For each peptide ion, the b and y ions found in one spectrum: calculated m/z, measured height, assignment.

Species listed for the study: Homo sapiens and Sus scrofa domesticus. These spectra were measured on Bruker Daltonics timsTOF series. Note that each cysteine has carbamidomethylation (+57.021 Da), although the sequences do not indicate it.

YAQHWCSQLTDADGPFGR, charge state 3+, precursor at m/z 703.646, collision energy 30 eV
232.1404 25 y2
363.1663 60 b3
379.2088 45 y3
423.6712 77 b6(2+)
467.1872 57 b7(2+)
468.2145 45 y9(2+)
476.2616 48 y4
500.2252 35 b4
531.2166 57 b8(2+)
533.2831 99 y5
587.7585 53 b9(2+)
638.2824 91 b10(2+)
648.3100 100 y6
686.3045 28 b5
695.7959 17 b11(2+)
719.3471 79 y7
731.3145 36 b12(2+)
788.8279 46 b13(2+)
817.3386 28 b14(2+)
834.3741 27 y8
846.3351 40 b6
933.3672 40 b7
935.4218 57 y9
939.3992 27 b16(2+)
1048.5059 40 y10
1061.4258 31 b8
1174.5099 39 b9

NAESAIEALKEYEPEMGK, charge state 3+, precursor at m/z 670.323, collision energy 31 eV
204.1343 42 y2
315.1299 65 b3
335.1747 33 y3
402.1619 49 b4
473.1991 66 b5
561.2701 52 y5
647.8210 45 y11(2+)
712.3423 48 y12(2+)
768.8843 100 y13(2+)
786.3628 62 b8
804.4029 85 y14(2+)
847.9189 49 y15(2+)
912.4402 71 y16(2+)
947.9588 77 y17(2+)
982.4186 19 y8
1110.5135 18 y9
1223.5977 25 y10
1294.6348 26 y11

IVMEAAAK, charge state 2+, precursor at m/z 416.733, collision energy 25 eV
218.1499 46 y2
289.1870 74 y3
360.2242 87 y4
489.2668 64 y5
620.3073 100 y6
719.3756 87 y7

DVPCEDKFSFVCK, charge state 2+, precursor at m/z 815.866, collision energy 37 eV
307.1435 10 y2
406.2119 81 y3
472.1860 100 b4
601.2286 81 b5
787.3807 56 y6
915.4757 12 y7
1159.5452 72 y9
1319.5759 62 y10

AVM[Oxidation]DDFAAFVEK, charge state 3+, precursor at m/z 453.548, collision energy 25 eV
276.1554 32 y2
318.1482 53 b3
375.2238 48 y3
463.7346 5 y8(2+)
522.2922 33 y4
548.2021 34 b5
593.3293 100 y5
664.3665 45 y6
695.2705 30 b6
766.3076 27 b7
811.4349 39 y7
837.3447 24 b8
1041.4888 20 y9

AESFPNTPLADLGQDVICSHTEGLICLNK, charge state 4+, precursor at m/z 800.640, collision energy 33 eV
288.1190 100 b3
374.2398 41 y3
534.2704 47 y4
592.8082 61 y10(2+)
636.3243 58 y11(2+)
647.3545 71 y5
716.3396 67 y12(2+)
747.3308 44 b7
772.8816 54 y13(2+)
817.4600 50 y7
822.4158 64 y14(2+)
879.9293 64 y15(2+)
943.9586 77 y16(2+)
972.4693 71 y17(2+)
1029.0114 43 y18(2+)
1047.5503 43 y9
1122.0433 19 y20(2+)
1143.5317 67 b11
1184.6093 8 y10

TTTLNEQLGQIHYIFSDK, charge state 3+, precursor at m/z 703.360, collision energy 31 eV
349.1718 80 y3
455.2269 61 y7(2+)
496.2402 93 y4
604.3090 83 y10(2+)
609.3243 53 y5
660.3199 49 b6
660.8510 100 y11(2+)
724.8802 100 y12(2+)
788.3785 40 b7
789.4016 83 y13(2+)
846.4230 98 y14(2+)
902.9650 89 y15(2+)
909.4465 30 y7
953.4889 67 y16(2+)
1022.5306 39 y8
1207.6106 76 y10
1320.6947 51 y11

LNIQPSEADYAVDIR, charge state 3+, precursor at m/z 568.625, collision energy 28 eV
288.2030 41 y2
341.2183 31 b3
403.2299 53 y3
502.2984 100 y4
566.3297 24 b5
573.3355 76 y5
618.2988 48 y11(2+)
653.3617 15 b6
736.3988 20 y6
782.4043 25 b7
851.4258 42 y7
968.4683 23 b9
1131.5317 15 b10

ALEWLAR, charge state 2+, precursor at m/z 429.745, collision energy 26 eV
314.1711 58 b3
359.2401 75 y3
500.2504 58 b4
545.3195 77 y4
674.3621 100 y5

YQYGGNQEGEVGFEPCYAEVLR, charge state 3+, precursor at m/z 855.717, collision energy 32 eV
292.1292 18 b2
387.2714 48 y3
455.1925 50 b3
504.2526 95 y8(2+)
569.2354 47 b5
587.3511 29 y5
670.8188 51 y11(2+)
683.2784 30 b6
720.3530 38 y12(2+)
750.4145 41 y6
811.3370 41 b7
813.3851 20 y14(2+)
910.4451 38 y7
940.3795 19 b8
997.4010 42 b9
1007.4979 100 y8
1126.4436 49 b10
1136.5405 17 y9
1137.5103 44 y20(2+)
1225.5120 20 b11
1282.5334 30 b12
1283.6089 34 y10
1340.6304 20 y11
1429.6019 32 b13
1439.6987 38 y12
1558.6445 15 b14
1625.7628 7 y14